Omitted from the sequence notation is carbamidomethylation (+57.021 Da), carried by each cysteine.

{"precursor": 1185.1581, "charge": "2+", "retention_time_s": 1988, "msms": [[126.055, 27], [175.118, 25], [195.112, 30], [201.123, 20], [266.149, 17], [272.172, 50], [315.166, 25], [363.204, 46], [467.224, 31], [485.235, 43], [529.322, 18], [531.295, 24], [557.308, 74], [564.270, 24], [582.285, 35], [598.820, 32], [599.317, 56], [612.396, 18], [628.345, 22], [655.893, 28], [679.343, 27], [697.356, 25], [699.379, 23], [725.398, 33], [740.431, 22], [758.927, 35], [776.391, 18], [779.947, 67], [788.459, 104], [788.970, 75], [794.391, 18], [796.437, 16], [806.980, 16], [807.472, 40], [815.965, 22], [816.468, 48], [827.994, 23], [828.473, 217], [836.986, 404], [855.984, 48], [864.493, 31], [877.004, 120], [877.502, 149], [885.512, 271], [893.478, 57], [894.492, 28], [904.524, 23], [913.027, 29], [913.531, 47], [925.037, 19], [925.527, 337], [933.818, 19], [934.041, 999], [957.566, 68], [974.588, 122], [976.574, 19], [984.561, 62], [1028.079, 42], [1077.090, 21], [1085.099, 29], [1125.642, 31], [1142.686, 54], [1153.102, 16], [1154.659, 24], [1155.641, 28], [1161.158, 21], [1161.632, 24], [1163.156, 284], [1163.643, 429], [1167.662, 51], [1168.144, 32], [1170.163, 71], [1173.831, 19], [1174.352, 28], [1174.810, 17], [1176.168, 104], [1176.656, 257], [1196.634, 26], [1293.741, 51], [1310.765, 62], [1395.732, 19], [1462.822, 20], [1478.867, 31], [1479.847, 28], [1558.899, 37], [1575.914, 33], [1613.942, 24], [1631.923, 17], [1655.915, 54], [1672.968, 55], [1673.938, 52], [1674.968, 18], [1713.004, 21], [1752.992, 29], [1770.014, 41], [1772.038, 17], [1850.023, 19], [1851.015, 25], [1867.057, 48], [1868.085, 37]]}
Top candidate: SLNSTPPPPPAPAPAPPPALARPR (99%)
Formula: C108H173N31O29; Error: +0.0 ppm; Explained intensity: 67%; Cleavages seen: 14 of 23; Residues whose order the peaks leave open: S1-L2, P10-A11, P12-A13, P14-A15, P16-A19, L20-R22
Peak labels:
ion	m/z
y1	175.118
int(PP)	195.112
b2	201.123
int(PPA)	266.149
y2	272.172
b3	315.166
int(PPPA)	363.204
b5-H2O	485.235
int(PPPAPA)	531.295
int(PPPPPA)	557.308
b6-H2O	582.285
y5	612.396
y13^2+	655.893
b7-H2O	679.343
b7	697.356
b8-H2O	776.391
y16-NH3^2+	779.947
y16^2+	788.459
b8	794.391
y17-NH3^2+	828.473
y17^2+	836.986
y18-NH3^2+	877.004
y18-NH3^2+ isotope	877.502
y18^2+	885.512
y19-NH3^2+	925.527
y19^2+	934.041
y9-NH3	957.566
y9	974.588
y20^2+	984.561
y21^2+	1028.079
y22^2+	1085.099
y11-NH3	1125.642
y11	1142.686
precursor-H2O^2+	1176.168
precursor-NH3^2+	1176.656
y13-NH3	1293.741
y13	1310.765
b15	1395.732
y15	1478.867
y16-NH3	1558.899
y16	1575.914
y17-NH3	1655.915
y17	1672.968
y18-NH3	1752.992
y18	1770.014
y19-NH3	1850.023
y19-NH3 isotope	1851.015
y19	1867.057

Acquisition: Ions fragmented via HCD. Sample: chemically synthesised peptides.